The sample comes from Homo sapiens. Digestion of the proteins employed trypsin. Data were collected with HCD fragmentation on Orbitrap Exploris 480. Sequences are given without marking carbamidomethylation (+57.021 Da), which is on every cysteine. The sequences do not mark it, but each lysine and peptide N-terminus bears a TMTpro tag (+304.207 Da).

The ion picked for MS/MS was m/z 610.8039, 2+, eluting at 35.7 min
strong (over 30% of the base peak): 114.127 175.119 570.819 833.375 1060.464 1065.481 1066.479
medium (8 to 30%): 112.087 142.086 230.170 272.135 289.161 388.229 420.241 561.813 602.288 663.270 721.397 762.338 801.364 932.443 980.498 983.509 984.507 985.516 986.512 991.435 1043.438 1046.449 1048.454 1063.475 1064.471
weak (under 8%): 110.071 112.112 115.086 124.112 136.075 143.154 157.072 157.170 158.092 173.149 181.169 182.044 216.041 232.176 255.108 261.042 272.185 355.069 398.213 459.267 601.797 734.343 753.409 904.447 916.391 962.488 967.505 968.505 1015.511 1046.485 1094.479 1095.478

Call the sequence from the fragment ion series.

Precursor m/z 610.8039 at 2+ works out to 1219.593 Da neutral mass.

y ions: C-terminus first, starting mass water plus a proton (19.018):
y1 175.119: +156.101 = R
y2 289.161: +114.042 = N
y3 388.229: +99.068 = V
y4 459.267: +71.038 = A
y ion 801.364: +342.097 = a gap of unknown composition
From the end of the y ladder to the whole peptide (MH+): 419.24 = D with the terminal +304.21

Series: b; read from: N-terminus; start: a proton (1.007):
b1 420.241: +419.234 = D with the terminal +304.21
b2 663.270: +243.029 = Y(+79.97)
b3 762.338: +99.068 = V
b4 833.375: +71.037 = A
b5 932.443: +99.068 = V
b6 1046.485: +114.042 = N
Last b ion to MH+ minus water: 156.10 = R

The peptide assignment is DY[+79.9663]VAVNR, for which the calculated mass is 1219.592 Da.

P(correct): 99%
Fragment annotation:
m/z 112.087: imm. R-NH3
m/z 136.075: imm. Y
m/z 158.092: y1-NH3
m/z 175.119: y1
m/z 216.041: imm. Y(ph)
m/z 272.135: y2-NH3
m/z 289.161: y2
m/z 388.229: y3
m/z 420.241: b1
m/z 459.267: y4
m/z 561.813: p-H3PO4++
m/z 601.797: p-H2O++
m/z 602.288: p-NH3++
m/z 663.270: b2
m/z 734.343: a3
m/z 762.338: b3
m/z 801.364: y6
m/z 833.375: b4
m/z 904.447: a5
m/z 932.443: b5
m/z 1046.485: b6